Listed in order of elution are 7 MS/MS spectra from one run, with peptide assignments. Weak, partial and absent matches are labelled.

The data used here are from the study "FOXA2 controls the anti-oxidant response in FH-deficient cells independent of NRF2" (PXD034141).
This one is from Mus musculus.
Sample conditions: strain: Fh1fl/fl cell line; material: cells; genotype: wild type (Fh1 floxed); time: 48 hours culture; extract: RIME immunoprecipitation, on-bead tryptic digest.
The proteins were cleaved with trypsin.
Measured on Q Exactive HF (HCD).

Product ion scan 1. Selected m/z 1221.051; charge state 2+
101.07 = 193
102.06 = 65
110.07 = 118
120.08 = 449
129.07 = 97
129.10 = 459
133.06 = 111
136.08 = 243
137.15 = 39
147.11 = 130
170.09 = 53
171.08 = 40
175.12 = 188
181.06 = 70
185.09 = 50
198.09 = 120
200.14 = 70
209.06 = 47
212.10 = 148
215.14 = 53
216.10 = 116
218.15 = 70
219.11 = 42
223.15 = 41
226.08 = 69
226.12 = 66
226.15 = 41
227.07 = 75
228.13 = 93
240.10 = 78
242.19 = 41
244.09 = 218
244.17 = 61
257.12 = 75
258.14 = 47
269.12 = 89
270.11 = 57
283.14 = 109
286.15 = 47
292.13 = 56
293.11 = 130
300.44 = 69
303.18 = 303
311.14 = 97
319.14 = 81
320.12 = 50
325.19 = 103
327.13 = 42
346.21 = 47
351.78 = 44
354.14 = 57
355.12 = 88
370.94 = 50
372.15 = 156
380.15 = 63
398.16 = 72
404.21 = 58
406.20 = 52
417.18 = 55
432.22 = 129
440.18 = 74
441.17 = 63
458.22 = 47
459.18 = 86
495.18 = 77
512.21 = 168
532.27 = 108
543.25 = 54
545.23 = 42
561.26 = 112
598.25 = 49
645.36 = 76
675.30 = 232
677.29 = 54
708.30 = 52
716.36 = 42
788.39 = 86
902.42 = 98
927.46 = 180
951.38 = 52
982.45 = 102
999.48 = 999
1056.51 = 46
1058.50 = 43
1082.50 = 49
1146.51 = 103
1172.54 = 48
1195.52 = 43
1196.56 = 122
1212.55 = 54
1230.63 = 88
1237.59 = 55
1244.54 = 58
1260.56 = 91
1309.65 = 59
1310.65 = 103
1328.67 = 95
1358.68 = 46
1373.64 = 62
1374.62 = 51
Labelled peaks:
y1 +R: 175.12
y2 +Q: 303.18
y3 +E: 432.22
y4 +E: 561.26
y5 +N: 675.30
y6 +L: 788.39
y7 +N: 902.42
y8 +P: 999.48
b2 +DQ: 244.09
b3 +Q: 372.15
b4 +S: 459.18
b6 +AF: 677.29
y2-NH3: 286.15
y4-H2O: 543.25
y8-NH3: 982.45
b2-H2O: 226.08
b2-NH3: 227.07
b3-H2O: 354.14
b3-NH3: 355.12
b4-H2O: 441.17
b5-H2O: 512.21
b8-H2O: 951.38
a2: 216.10
NL-CO internal: 200.14
PN internal: 212.10
AF internal: 219.11
NL internal: 228.13
QQ internal: 257.12
FY-CO internal: 283.14
YE internal: 293.11
FY internal: 311.14
PNL internal: 325.19
YEI internal: 406.20
FYE internal: 440.18
immonium Q: 101.07
immonium E: 102.06
immonium F: 120.08
immonium Y: 136.08
Putative peptide: DQQSAFYEILN(deam)MPNLNEEQR selected as M+1
Est. probability: 85%
Close rivals: none
Modifications: deamidation on N11; Calculated mass: 2439.1013 Da; Bonds covered: 12 of 19; Measured neutral mass: 2440.087 Da (M+1 peak); Stretches of unproven order: D1-Q2, A5-F6, Y7-M12

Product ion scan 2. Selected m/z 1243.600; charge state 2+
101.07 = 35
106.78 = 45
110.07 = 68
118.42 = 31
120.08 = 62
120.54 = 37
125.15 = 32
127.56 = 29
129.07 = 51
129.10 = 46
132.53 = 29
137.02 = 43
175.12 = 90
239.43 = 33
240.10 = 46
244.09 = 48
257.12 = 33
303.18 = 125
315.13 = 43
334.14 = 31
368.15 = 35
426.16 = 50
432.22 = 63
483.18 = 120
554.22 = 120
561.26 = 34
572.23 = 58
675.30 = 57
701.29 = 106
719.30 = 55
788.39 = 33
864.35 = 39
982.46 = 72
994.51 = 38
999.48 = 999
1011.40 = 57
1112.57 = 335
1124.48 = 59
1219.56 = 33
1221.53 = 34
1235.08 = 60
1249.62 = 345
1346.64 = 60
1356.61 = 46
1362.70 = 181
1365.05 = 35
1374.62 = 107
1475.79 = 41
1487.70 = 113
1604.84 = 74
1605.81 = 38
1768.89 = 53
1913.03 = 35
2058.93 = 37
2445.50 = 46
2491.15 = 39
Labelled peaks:
y1 +R: 175.12
y2 +Q: 303.18
y3 +E: 432.22
y4 +E: 561.26
y5 +N: 675.30
y6 +L: 788.39
y8 +PN: 999.48
y9 +L: 1112.57
y10 +H: 1249.62
y11 +L: 1362.70
y12 +I: 1475.79
y13 +E: 1604.84
b5: 572.23
b6 +F: 719.30
b8 +YE: 1011.40
b9 +I: 1124.48
b11 +LH: 1374.62
b12 +L: 1487.70
y8-NH3: 982.46
b2-H2O: 240.10
b3-H2O: 368.15
b4-H2O: 483.18
b5-H2O: 554.22
b6-H2O: 701.29
b7-H2O: 864.35
b10-H2O: 1219.56
b11-H2O: 1356.61
a11: 1346.64
parent-NH3++: 1235.08
QN(deam) internal: 244.09
QQ internal: 257.12
QN(deam)A internal: 315.13
N(deam)AF internal: 334.14
immonium Q: 101.07
immonium H: 110.07
immonium F: 120.08
Putative peptide: EQQN(deam)AFYEILHLPNLNEEQR
Est. probability: 98%
Close rivals: none
Modifications: deamidation on N4; Calculated mass: 2485.1874 Da; Bonds covered: 14 of 19; Measured neutral mass: 2485.185 Da; Stretches of unproven order: E1-A5, P13-N14

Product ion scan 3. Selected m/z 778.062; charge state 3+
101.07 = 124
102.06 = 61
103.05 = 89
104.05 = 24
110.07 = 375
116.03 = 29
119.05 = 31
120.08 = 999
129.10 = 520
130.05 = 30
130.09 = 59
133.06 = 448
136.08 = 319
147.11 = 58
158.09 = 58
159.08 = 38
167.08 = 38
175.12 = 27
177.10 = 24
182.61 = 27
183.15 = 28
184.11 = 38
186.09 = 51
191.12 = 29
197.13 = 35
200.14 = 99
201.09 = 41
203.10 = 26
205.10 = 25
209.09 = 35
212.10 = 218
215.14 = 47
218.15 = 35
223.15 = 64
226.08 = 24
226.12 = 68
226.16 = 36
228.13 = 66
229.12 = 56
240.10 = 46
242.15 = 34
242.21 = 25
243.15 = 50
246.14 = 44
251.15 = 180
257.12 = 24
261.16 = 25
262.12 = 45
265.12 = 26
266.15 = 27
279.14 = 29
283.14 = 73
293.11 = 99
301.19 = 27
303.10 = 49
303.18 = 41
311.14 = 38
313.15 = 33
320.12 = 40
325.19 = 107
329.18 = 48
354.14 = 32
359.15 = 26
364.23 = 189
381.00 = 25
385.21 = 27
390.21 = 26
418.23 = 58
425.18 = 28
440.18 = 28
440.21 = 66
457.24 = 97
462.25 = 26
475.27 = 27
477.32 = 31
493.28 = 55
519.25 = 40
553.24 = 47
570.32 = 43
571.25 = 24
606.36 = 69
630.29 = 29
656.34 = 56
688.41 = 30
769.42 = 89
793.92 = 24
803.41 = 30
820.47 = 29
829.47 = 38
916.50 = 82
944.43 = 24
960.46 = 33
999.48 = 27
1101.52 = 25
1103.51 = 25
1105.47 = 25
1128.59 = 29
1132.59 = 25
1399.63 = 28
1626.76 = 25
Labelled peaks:
y1 +N: 133.06
y2 +L: 246.14
y4 +PN: 457.24
y5 +L: 570.32
y7 +LH: 820.47
b2 +FN: 262.12
b3 +K: 390.21
b4 +E: 519.25
b8: 960.46
b11 +FYE: 1399.63
y1-NH3: 116.03
y2-H2O: 228.13
y2-NH3: 229.12
y4-NH3: 440.21
b5-NH3: 630.29
LPN internal: 325.19
ILH internal: 364.23
FYE internal: 440.18
HLPN internal: 462.25
ILHL internal: 477.32
EILH internal: 493.28
immonium Q: 101.07
immonium E: 102.06
immonium H: 110.07
immonium F: 120.08
immonium Y: 136.08
Putative peptide: FNKEQQNAFYEILHLPNLN
Est. probability: 99%
Close rivals: none
Modifications: none; Calculated mass: 2331.1648 Da; Bonds covered: 10 of 18; Measured neutral mass: 2331.164 Da; Stretches of unproven order: F1-N2, Q5-A8, F9-E11, L13-H14, P16-N17

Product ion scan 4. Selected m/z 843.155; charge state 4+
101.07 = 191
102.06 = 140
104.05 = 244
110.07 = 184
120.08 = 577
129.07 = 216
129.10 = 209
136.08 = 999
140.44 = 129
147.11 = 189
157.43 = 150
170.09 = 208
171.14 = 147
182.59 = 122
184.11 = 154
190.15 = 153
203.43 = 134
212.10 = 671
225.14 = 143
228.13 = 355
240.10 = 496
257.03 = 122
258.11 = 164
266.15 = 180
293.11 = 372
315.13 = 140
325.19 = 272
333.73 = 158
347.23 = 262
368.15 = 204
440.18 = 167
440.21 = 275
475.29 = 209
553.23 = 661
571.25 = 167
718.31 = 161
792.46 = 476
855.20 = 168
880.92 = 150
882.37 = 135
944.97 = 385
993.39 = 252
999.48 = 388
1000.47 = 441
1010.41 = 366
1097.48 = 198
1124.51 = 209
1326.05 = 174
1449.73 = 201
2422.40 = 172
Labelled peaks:
y1 +K: 147.11
y3 +SL: 347.23
y4 +Q: 475.29
y7 +GFI: 792.46
y12: 1449.73
y16++: 944.97
b2 +EQ: 258.11
b5 +QNA: 571.25
b6 +F: 718.31
b8 +YE: 1010.41
y1-H2O: 129.10
b2-H2O: 240.10
b3-H2O: 368.15
b5-H2O: 553.23
b8-NH3: 993.39
a1: 102.06
LN internal: 228.13
YE internal: 293.11
FYE internal: 440.18
PN(deam)LN internal: 440.21
immonium Q: 101.07
immonium M: 104.05
immonium F: 120.08
immonium Y: 136.08
Putative peptide: EQQNAFYEILNMPN(deam)LNEEQRN(deam)GFIQSLK
Est. probability: 40%
Close rivals: EQQNAFYEILNMPNLN(deam)EEQRN(deam)GFIQSLK 40%
Measured neutral mass: 3368.591 Da

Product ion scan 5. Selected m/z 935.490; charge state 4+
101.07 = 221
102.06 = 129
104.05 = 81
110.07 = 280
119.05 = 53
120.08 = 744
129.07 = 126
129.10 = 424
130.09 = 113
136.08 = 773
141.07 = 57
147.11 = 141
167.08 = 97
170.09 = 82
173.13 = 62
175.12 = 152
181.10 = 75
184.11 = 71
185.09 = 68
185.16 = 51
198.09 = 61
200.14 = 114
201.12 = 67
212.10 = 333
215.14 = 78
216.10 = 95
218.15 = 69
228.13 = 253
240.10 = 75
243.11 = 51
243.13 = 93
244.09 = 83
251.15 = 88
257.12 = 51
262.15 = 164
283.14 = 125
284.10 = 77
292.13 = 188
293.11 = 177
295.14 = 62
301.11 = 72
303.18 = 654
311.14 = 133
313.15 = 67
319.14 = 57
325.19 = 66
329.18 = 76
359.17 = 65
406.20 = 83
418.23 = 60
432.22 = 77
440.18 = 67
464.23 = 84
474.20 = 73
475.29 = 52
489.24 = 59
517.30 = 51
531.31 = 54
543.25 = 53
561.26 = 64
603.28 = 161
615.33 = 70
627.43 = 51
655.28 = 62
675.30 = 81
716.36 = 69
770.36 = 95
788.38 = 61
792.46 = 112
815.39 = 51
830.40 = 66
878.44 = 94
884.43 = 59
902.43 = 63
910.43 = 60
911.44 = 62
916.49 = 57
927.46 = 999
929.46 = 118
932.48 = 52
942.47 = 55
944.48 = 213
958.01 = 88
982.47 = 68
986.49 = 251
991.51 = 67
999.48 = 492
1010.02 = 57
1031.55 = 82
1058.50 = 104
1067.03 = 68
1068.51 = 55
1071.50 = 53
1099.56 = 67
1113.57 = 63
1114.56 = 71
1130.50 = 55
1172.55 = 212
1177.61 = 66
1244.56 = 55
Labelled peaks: none made
Putative peptide: no peptide assigned
Measured neutral mass: 3737.931 Da

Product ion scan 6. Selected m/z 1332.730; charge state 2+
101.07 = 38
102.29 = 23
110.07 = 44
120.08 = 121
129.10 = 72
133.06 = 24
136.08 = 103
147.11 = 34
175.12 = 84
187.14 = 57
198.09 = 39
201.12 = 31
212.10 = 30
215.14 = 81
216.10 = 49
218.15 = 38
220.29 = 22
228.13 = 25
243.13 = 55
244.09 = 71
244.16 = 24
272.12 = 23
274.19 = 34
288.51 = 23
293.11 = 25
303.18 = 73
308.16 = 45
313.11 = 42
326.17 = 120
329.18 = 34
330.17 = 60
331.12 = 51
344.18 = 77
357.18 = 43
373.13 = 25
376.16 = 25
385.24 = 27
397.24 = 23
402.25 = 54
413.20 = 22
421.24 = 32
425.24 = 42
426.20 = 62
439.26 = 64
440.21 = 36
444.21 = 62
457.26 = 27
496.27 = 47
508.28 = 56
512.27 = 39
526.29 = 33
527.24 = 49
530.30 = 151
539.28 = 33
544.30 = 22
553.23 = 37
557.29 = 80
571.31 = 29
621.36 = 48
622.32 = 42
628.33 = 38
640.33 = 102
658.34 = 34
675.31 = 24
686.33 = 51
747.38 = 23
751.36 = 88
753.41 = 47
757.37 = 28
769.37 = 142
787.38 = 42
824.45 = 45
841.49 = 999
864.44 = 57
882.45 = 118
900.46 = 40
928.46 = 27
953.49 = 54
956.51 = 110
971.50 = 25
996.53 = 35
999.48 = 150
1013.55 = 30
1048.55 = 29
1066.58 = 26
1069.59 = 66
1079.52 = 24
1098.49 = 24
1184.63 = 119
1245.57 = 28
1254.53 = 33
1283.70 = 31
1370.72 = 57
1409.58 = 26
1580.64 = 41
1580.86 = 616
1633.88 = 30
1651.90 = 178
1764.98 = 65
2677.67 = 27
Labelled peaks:
y1 +R: 175.12
y2 +V: 274.19
y3 +Q: 402.25
y4 +Q: 530.30
y7 +PTI: 841.49
y8 +D: 956.51
y9 +I: 1069.59
y10 +D: 1184.63
y11 +V: 1283.70
y12 +S: 1370.72
y14 +PL: 1580.86
y15 +A: 1651.90
y16 +L: 1764.98
b2 +EI: 243.13
b3 +T: 344.18
b4 +I: 457.26
b5 +N: 571.31
b7 +Q(deam)S: 787.38
b8 +L: 900.46
b9 +L: 1013.55
y7-NH3: 824.45
y15-H2O: 1633.88
b3-H2O: 326.17
b4-H2O: 439.26
b7-H2O: 769.37
b8-H2O: 882.45
b10-H2O: 1066.58
a2: 215.14
SL internal: 201.12
NQ(deam)-CO internal: 216.10
IN internal: 228.13
NQ(deam) internal: 244.09
NQ(deam)S-H2O internal: 313.11
TIN internal: 329.18
Q(deam)SL internal: 330.17
NQ(deam)S internal: 331.12
INQ(deam) internal: 357.18
SLLA internal: 385.24
PLSV internal: 397.24
INQ(deam)S internal: 444.21
PLSVD internal: 512.27
immonium Q: 101.07
Putative peptide: EITINQ(deam)SLLAPLSVDIDPTIQQVR
Est. probability: 60%
Close rivals: EITINSQ(deam)LLAPLSVDIDPTIQQVR 20%; EITIN(deam)QSLLAPLSVDIDPTIQQVR 15%
Measured neutral mass: 2663.445 Da

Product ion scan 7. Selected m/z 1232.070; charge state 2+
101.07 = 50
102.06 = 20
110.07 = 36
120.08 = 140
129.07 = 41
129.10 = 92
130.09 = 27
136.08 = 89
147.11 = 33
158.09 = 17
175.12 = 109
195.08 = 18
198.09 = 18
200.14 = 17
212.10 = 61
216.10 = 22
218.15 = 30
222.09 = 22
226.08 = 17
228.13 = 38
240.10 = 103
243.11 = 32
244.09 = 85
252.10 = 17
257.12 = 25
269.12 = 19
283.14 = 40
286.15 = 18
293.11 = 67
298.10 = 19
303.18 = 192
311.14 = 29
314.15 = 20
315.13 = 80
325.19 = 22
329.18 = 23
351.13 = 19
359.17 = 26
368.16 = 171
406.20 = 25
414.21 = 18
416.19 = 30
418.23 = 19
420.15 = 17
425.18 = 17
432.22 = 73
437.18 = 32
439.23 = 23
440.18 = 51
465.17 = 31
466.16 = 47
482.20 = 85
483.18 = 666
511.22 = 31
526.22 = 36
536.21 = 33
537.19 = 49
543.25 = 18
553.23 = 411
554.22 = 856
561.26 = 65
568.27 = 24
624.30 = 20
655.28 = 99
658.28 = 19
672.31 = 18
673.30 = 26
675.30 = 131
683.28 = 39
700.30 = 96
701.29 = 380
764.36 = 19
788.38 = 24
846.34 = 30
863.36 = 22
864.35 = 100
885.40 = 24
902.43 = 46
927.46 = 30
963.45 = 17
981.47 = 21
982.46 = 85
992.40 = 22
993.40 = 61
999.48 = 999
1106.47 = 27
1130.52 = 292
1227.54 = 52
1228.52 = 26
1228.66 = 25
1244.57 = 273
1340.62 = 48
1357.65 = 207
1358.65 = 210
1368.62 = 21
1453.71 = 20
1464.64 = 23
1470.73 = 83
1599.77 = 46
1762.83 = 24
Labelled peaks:
y1 +R: 175.12
y2 +Q: 303.18
y3 +E: 432.22
y4 +E: 561.26
y5 +N: 675.30
y6 +L: 788.38
y7 +N: 902.43
y8 +P: 999.48
y9 +M: 1130.52
y10 +N: 1244.57
y11 +L: 1357.65
y12 +I: 1470.73
y13 +E: 1599.77
y14 +Y: 1762.83
b4: 483.18
b5 +A: 554.22
b6 +F: 701.29
b7 +Y: 864.35
b8 +E: 993.40
b9 +I: 1106.47
b12 +LNM: 1464.64
y1-NH3: 158.09
y2-NH3: 286.15
y3-H2O: 414.21
y4-H2O: 543.25
y5-NH3: 658.28
y7-NH3: 885.40
y8-H2O: 981.47
y8-NH3: 982.46
y10-NH3: 1227.54
y11-NH3: 1340.62
y12-NH3: 1453.71
b2-H2O: 240.10
b3-H2O: 368.16
b4-H2O: 465.17
b4-NH3: 466.16
b5-H2O: 536.21
b5-NH3: 537.19
b6-H2O: 683.28
b7-H2O: 846.34
a1: 102.06
a5: 526.22
a6: 673.30
QN(-nh3)-CO internal: 198.09
LN-CO internal: 200.14
PN internal: 212.10
NE-CO internal: 216.10
QN(-nh3) internal: 226.08
LN internal: 228.13
NE internal: 244.09
QQ internal: 257.12
FY-CO internal: 283.14
YE internal: 293.11
FY internal: 311.14
PNL internal: 325.19
LNM internal: 359.17
YEI internal: 406.20
QQN(-nh3)A internal: 425.18
PNLN internal: 439.23
FYE internal: 440.18
AFYE internal: 511.22
PNLNE internal: 568.27
immonium Q: 101.07
immonium F: 120.08
immonium Y: 136.08
y11 M+1: 1358.65
Putative peptide: EQQN(-nh3)AFYEILNMPNLNEEQR
Est. probability: 55%
Close rivals: EQQ(-nh3)NAFYEILNMPNLNEEQR 20%
Measured neutral mass: 2462.125 Da